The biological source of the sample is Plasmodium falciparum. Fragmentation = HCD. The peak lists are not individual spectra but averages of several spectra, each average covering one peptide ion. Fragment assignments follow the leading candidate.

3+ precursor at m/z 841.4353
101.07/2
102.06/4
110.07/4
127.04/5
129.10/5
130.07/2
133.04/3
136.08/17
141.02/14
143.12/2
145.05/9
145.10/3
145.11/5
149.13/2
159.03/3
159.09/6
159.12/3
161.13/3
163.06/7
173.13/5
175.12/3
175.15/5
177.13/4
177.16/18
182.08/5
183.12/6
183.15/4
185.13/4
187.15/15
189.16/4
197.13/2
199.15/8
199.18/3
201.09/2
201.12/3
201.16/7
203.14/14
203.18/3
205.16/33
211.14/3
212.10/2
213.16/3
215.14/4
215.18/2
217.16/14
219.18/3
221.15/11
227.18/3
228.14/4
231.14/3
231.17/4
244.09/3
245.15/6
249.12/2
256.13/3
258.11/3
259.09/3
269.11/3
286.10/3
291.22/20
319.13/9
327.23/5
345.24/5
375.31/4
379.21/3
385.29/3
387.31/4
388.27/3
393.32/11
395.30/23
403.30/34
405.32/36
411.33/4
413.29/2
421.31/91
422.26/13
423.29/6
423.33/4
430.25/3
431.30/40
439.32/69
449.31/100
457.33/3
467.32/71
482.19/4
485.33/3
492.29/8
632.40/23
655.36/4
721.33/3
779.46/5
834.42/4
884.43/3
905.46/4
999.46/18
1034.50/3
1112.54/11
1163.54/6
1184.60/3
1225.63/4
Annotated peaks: 291.22 is y1 | 422.26 is y2 | 632.40 is y4 | 779.46 is y5 | 1184.60 is y9 | 379.21 is b2 | 492.29 is b3 | 655.36 is b4 | 884.43 is b6 | 999.46 is b7 | 1112.54 is b8 | 1225.63 is b9 | 133.04 is C(cam) immonium | 136.08 is Y immonium | 145.11 is tag ion
Ranking: {"[iTRAQ4plex]-SFLYNDDILLGSC[Carbamidomethyl]TFPIMK[iTRAQ4plex]": 0.90}
Modified residues: an iTRAQ 4-plex tag on the N-terminus, carbamidomethylation on C13 and an iTRAQ 4-plex tag on K19
Share of listed intensity explained: 14%
Cleavages seen: 12 of 18
Stretches of unproven order: S1-F2, N5-D6, G11-T14, P16-I17